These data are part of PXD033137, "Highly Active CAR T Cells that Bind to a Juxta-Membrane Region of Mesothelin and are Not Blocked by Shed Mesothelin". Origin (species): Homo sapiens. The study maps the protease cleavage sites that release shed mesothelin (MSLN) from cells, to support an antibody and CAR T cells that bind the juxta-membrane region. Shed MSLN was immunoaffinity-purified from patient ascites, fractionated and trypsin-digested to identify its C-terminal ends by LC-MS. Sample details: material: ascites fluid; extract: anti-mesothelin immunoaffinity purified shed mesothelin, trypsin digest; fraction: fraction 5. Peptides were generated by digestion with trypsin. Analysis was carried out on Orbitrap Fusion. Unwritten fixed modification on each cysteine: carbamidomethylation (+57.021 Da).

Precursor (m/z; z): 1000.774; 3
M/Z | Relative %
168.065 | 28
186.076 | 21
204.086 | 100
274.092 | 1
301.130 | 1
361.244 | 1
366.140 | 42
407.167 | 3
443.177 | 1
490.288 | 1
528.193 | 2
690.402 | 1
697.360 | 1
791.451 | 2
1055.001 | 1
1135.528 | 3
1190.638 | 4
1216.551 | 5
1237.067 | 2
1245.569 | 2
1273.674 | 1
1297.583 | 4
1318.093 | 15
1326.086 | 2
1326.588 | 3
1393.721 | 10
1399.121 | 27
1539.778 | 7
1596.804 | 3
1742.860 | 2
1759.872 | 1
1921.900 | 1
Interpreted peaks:
ion	m/z
HexNAc-2H2O oxonium	168.07
HexNAc-H2O oxonium	186.08
HexNAc oxonium	204.09
b2	301.13
y3	361.24
HexHexNAc oxonium	366.14
y4	490.29
Hex2HexNAc oxonium	528.19
y6	690.40
Y1^2	697.36
y7	791.45
Y0	1190.64
Y1	1393.72
Y1+Fuc	1539.78
Y2	1596.80
Y2+Fuc	1742.86
Peptide: WN[+1809.6661]VTSLETLK - 0.90
Modified residues: an N-glycan of composition HexNAc5Hex4Fuc1 on N2
Share of listed intensity explained: 76%
Backbone bonds with an ion: 5 of 9
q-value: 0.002
Source protein: Mesothelin (MSLN, Q13421)